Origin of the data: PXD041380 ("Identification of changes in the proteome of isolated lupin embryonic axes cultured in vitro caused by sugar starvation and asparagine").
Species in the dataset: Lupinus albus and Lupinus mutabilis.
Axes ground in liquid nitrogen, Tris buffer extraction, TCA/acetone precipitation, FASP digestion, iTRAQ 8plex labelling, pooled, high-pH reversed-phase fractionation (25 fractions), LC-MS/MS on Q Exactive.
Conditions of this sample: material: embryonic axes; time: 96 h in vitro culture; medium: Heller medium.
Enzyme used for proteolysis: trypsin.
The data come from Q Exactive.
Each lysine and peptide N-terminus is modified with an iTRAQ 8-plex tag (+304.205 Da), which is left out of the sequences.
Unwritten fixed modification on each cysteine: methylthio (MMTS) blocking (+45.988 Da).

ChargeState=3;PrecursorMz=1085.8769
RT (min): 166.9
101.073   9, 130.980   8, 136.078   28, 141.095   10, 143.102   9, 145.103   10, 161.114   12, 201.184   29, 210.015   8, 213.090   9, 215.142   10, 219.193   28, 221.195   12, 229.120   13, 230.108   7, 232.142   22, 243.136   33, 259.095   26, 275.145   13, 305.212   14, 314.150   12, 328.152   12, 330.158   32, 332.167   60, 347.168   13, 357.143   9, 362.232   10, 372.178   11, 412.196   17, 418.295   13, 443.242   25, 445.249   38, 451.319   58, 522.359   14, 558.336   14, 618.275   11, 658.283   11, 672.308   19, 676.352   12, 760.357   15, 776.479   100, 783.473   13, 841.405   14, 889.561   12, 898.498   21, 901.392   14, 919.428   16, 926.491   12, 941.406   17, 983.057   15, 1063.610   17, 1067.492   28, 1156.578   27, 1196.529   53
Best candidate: NQEDFEEFSDIEELYSSLPLDK
Assignment confidence: very likely, 90%
PTMs: only the fixed ones
Formula: C131[13C]14H219N31[15N]2O51
Precursor mass error: +3.7 ppm
Share of listed intensity explained: 30%
Protein: Putative CCR4-NOT complex, subunit 3/ 5 protein (Lalb_Chr06g0173911, A0A6A4QDY6)
Protein positions: 216-237
Residues whose order the peaks leave open: N1-E3, D4-E6, F8-Y15, P19-D21
Ion assignments:
136.078: immonium Y
305.212: intact tag
451.319: y1
676.352: b3
776.479: y4
889.561: y5
1063.610: y7
1067.492: b6
1196.529: b7